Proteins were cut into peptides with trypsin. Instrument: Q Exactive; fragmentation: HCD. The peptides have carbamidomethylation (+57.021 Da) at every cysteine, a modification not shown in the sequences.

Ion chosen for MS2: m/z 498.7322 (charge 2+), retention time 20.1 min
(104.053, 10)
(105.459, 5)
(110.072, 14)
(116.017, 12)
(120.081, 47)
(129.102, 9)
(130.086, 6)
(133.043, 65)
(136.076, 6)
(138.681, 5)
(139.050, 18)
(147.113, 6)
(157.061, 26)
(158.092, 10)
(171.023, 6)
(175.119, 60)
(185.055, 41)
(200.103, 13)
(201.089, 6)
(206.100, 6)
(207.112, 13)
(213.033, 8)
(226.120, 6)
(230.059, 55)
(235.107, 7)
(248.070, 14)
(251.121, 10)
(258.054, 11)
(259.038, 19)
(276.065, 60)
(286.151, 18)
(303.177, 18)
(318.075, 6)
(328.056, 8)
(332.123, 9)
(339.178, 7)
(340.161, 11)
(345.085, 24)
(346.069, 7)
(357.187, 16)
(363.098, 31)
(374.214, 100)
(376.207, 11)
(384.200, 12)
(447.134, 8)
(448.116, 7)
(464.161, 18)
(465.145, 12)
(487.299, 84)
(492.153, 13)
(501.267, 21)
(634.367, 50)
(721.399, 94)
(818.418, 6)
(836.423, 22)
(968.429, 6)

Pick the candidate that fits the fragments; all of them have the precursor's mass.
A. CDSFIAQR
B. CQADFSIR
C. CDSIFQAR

Candidate A: CDSFIAQR. How many b and y ions match? 9 for A, 2 for B and 7 for C.

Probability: 99%
Peak labels: 175.12 -> y1+ | 303.18 -> y2+ | 374.21 -> y3+ | 487.30 -> y4+ | 634.37 -> y5+ | 721.40 -> y6+ | 836.42 -> y7+ | 276.07 -> b2+ | 363.10 -> b3+ | 158.09 -> y1-NH3+ | 286.15 -> y2-NH3+ | 357.19 -> y3-NH3+ | 818.42 -> y7-H2O+ | 258.05 -> b2-H2O+ | 345.09 -> b3-H2O+ | 492.15 -> b4-H2O+ | 133.04 -> a1+ | 248.07 -> a2+ | 200.10 -> int AQ | 207.11 -> int SF-CO | 235.11 -> int SF | 120.08 -> Imm-F